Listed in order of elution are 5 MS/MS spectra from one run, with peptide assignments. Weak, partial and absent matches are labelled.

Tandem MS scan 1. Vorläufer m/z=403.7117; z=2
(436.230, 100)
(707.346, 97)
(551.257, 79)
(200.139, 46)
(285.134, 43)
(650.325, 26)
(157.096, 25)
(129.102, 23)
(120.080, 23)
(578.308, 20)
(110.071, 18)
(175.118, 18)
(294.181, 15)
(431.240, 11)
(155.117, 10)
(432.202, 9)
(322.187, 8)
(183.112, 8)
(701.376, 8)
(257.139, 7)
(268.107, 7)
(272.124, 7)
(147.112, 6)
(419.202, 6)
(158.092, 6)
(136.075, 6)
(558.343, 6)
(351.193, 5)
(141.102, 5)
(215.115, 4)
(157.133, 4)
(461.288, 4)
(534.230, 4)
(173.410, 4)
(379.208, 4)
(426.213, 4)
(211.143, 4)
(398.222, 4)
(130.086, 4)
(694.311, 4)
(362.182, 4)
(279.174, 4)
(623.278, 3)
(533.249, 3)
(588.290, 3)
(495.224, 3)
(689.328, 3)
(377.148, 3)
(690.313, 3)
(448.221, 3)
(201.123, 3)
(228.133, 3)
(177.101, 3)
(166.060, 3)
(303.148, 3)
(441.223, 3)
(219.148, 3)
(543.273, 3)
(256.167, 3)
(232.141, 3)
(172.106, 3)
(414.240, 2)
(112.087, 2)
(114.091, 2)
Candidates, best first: no reliable match
Observed mass: 805.409 Da

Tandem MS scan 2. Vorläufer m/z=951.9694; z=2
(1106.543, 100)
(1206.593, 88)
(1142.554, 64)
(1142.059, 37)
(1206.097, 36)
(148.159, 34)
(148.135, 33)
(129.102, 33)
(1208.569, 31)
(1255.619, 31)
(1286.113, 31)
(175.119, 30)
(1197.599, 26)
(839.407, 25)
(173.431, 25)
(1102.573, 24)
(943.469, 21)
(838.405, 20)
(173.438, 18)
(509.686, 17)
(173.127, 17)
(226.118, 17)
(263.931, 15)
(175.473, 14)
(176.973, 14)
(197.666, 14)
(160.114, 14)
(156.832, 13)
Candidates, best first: unknown
Observed mass: 1901.924 Da

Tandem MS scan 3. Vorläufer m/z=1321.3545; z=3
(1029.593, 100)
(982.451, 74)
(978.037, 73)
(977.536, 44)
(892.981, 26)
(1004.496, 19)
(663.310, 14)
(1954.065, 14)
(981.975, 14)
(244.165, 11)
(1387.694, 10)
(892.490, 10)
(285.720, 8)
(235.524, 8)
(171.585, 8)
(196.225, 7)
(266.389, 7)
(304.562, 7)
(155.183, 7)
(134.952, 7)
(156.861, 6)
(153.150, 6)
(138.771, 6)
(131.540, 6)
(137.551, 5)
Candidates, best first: no reliable match
Observed mass: 3961.042 Da

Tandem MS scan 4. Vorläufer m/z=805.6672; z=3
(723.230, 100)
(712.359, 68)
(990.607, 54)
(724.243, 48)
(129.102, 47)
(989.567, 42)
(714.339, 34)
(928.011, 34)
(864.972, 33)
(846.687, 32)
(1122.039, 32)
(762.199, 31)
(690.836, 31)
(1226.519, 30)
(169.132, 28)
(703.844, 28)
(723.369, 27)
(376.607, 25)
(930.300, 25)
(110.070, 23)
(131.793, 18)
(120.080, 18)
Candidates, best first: none found
Observed mass: 2413.980 Da

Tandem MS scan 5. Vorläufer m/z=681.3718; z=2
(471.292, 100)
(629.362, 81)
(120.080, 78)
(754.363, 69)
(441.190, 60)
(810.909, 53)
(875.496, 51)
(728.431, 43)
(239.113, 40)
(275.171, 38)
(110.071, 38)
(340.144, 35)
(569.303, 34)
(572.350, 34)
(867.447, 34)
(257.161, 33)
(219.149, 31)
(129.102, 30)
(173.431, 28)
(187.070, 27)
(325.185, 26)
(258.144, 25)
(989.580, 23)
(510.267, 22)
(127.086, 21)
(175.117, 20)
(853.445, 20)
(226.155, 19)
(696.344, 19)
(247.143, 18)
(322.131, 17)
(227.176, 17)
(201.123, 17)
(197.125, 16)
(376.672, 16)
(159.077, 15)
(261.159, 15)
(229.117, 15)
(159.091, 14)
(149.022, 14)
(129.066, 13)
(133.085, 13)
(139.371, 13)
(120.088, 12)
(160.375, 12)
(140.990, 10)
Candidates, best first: none found
Observed mass: 1360.729 Da
Some peaks fit a peptide that may have been co-isolated: AMHTPKPSVGEEKDIIIFVGTPVQK (4+, m/z 681.12): 275.171 (y2) | 340.144 (b3) | 441.190 (b4) | 471.292 (y4) | 629.362 (y6) | 728.431 (y7) | 875.496 (y8)

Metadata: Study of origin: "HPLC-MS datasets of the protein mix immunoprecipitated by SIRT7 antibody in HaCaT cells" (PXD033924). The analysed material came from Homo sapiens. Sample details: strain: HaCaT; material: keratinocyte cell lysate; medium: DMEM with 10% fetal bovine serum. The sample was digested using trypsin. Instrument: Orbitrap Fusion; fragmentation: HCD.